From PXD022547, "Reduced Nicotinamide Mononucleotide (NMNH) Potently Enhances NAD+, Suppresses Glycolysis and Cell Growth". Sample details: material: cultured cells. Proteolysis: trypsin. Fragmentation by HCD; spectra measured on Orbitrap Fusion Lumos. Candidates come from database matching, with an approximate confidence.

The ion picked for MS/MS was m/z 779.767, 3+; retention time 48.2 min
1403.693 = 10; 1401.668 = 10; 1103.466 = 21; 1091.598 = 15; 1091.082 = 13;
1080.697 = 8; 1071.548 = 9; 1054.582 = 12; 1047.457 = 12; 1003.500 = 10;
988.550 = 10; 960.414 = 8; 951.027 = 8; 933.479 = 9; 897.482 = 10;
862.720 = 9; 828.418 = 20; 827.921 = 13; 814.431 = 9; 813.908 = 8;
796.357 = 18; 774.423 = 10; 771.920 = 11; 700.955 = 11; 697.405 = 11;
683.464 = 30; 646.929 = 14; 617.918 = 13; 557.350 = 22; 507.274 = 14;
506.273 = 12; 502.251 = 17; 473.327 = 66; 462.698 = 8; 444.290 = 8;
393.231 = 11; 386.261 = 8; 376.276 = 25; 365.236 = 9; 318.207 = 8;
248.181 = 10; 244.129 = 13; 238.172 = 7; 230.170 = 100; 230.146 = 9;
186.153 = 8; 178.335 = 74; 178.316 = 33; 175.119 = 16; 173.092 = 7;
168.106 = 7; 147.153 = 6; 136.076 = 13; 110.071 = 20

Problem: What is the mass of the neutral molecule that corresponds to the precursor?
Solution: 2336.279 Da = 3 × (m/z − 1.00728).

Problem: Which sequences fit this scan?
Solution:
#1 (tmt)-YNC(cam)EYSGPPK(tmt)PLPK(tmt) | almost certain, 99%

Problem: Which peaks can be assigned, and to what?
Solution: 136.08 imm Y, 230.17 whole tag, 365.24 a1, 376.28 y1, 393.23 b1, 473.33 y2, 507.27 b2, 617.92 y7++, 683.46 y4, 796.36 b4, 827.92 b10++, 828.42 b10++ M+1, 1103.47 b7

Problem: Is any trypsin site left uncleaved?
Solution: No.

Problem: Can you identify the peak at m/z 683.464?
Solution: It is y4 at m/z 683.464: the last 4 residues (PLPK), charge 1+.

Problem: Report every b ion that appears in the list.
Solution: b1, b2, b4, b7 and b10.

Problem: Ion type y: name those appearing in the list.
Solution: y1, y2, y4 and y7.